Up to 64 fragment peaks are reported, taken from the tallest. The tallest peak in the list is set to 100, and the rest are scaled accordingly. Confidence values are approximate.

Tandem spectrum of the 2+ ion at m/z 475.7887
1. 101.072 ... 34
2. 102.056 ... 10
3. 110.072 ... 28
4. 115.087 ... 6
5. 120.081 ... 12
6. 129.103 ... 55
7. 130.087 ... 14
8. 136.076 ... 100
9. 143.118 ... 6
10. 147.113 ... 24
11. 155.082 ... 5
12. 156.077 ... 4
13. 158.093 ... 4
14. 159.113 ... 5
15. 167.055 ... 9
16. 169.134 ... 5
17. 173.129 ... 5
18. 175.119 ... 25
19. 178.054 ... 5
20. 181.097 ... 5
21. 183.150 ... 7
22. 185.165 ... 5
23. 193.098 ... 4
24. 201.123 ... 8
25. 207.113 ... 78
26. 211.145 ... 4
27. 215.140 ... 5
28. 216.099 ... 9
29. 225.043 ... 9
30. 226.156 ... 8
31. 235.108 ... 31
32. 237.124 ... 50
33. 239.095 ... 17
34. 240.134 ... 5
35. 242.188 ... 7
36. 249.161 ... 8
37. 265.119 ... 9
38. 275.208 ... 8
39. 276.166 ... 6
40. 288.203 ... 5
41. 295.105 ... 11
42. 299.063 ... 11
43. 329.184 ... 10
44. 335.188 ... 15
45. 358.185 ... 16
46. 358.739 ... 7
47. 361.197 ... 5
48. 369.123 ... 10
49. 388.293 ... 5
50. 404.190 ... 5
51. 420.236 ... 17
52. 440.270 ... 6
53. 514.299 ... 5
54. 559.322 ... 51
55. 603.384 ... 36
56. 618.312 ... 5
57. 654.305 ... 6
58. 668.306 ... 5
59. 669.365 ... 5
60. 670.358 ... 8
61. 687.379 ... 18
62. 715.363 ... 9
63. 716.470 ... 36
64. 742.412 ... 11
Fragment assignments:
ion	m/z
y1 +K	147.113
y2 +K	275.208
y3 +L	388.293
y5 +SQ	603.384
y6 +I	716.470
y6^2	358.739
y7^2 +Y	440.270
b2 +AY	235.108
y1-H2O	129.103
y1-NH3	130.087
a2	207.113
int ISQ	329.184
imm(Q)	101.072
imm(Y)	136.076
Possible peptides:
1. AYISQLKK | 99%
Molecular formula: C44H75N11O12; Explained intensity: 46%; Bonds covered: 6 of 7; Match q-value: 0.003; Observed mass: 949.563 Da; Order not shown by the fragments: S4-Q5

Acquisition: The enzyme used for digestion was trypsin. Precursors were fragmented using HCD; instrument: Q Exactive.